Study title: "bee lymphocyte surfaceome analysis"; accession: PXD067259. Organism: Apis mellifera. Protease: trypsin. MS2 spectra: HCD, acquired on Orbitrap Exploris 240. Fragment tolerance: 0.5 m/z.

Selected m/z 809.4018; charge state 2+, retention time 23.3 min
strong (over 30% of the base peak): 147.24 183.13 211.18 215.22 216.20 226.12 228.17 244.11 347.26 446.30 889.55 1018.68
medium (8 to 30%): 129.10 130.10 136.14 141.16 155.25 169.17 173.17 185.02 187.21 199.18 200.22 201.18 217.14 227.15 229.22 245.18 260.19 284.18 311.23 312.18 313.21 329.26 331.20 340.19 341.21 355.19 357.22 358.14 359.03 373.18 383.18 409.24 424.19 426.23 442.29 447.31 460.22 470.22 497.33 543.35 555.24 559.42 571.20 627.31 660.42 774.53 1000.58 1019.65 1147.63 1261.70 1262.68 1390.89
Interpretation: INENEEDNTIVSLK (prob. 99%)
Chemical formula: C67H112N18O28
Calculated monoisotopic mass: 1616.7893 Da
Error: -0.2 ppm
Share of listed intensity explained: 53%
Backbone bonds with an ion: 12 of 13
From protein: Large ribosomal subunit protein mL46 (LOC413989, A0A7M7RA01)
Protein positions: 130-143
Precursor neutral mass: 1616.789 Da
Matched peaks: y1-H2O = 129.10; y1-NH3 = 130.10; y1 = 147.24; a2 = 200.22; b2-NH3 = 211.18; b2 = 228.17; y2 = 260.19; a3 or y3-H2O = 329.26; b3-NH3 = 340.19; y3 = 347.26; b3 = 357.22; y4 = 446.30; y4 isotope = 447.31; y5 = 559.42; y6 = 660.42; y7 = 774.53; y8 = 889.55; y9-H2O = 1000.58; y9 = 1018.68; y9 isotope = 1019.65; y10 = 1147.63; y11 = 1261.70; y11 isotope = 1262.68